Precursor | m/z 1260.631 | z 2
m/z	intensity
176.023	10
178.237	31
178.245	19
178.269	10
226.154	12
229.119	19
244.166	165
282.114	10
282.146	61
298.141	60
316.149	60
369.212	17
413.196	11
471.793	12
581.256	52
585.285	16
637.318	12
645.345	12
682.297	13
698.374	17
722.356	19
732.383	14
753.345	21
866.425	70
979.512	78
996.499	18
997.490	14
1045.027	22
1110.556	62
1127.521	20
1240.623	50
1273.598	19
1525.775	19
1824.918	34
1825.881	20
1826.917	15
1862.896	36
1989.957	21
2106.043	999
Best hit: IDSVPPSPSDTAIIMYTSGSTGVPK [strong]
PTMs: none; Calculated mass: 2519.2465 Da; Intensity explained: 75%; Cleavages seen: 11 of 24; Source protein: long-chain-fatty-acid--CoA ligase (LOC113493061, A0A7E5VEC6); Residues: 275-299; Protein's organism: Trichoplusia ni; Measured neutral mass: 2519.247 Da
Peak labels:
ion	m/z
y21	2106.04
y2	244.17
int PPS	282.15
b3	316.15
b3-H2O	298.14
int PPSPSD	581.26
y12	1240.62
y18	1824.92
y21-NH3^2	1045.03
y11	1127.52
y15	1525.78
b2	229.12
y10	996.50
int PSDTAI	585.29
y8	732.38
y2-H2O	226.15
y7	645.35

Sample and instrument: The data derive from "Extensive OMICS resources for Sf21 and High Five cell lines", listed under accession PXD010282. The study covers Spodoptera frugiperda and Trichoplusia ni. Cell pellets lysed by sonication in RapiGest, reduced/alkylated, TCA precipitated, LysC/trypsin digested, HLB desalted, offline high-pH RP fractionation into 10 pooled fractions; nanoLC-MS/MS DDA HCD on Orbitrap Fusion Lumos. Sample conditions: strain: High Five; material: cells; extract: tryptic peptides, high pH reversed-phase prefractionated; method: MaxQuant Andromeda peak list, HCD FTMS. The peptides result from digestion with trypsin. Charge deconvolution was applied to those fragments whose charge was readable.